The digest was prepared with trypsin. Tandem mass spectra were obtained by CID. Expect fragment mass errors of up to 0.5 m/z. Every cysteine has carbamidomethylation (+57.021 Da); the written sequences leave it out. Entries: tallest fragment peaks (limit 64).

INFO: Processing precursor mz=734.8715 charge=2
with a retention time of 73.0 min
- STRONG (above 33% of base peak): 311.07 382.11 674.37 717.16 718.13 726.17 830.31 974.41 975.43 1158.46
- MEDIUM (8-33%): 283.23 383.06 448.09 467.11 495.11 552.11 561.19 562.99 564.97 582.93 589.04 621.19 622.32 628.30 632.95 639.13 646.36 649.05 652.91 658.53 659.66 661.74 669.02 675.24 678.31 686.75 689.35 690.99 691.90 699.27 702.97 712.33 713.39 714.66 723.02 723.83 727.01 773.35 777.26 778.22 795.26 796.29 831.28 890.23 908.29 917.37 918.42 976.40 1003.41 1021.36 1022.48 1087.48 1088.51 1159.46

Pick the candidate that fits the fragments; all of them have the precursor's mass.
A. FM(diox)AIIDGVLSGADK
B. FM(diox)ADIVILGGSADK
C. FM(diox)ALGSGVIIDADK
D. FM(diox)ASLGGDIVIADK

Candidate C.

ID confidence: 0.90
Labelled peaks: 974.41 y10+, 726.17 precursor-H2O++, 975.43 y10+ iso1, 382.11 b3+, 830.31 y8+, 1158.46 y12+, 311.07 b2+, 674.37 y6+, 1087.48 y11+, 561.19 y5+, 448.09 y4+, 917.37 y9+, 1159.46 y12+ iso1, 495.11 b4+, 621.19 b6-H2O+, 1088.51 y11+ iso1, 831.28 y8+ iso1, 675.24 y6+ iso1, 383.06 b3+ iso1, 1021.36 b10+, 918.42 y9+ iso1, 777.26 b8-H2O+, 467.11 a4+, 795.26 b8+, 552.11 b5+, 773.35 y7+, 908.29 b9+, 1003.41 b10-H2O+, 639.13 b6+, 778.22 b8-H2O+ iso1, 796.29 b8+ iso1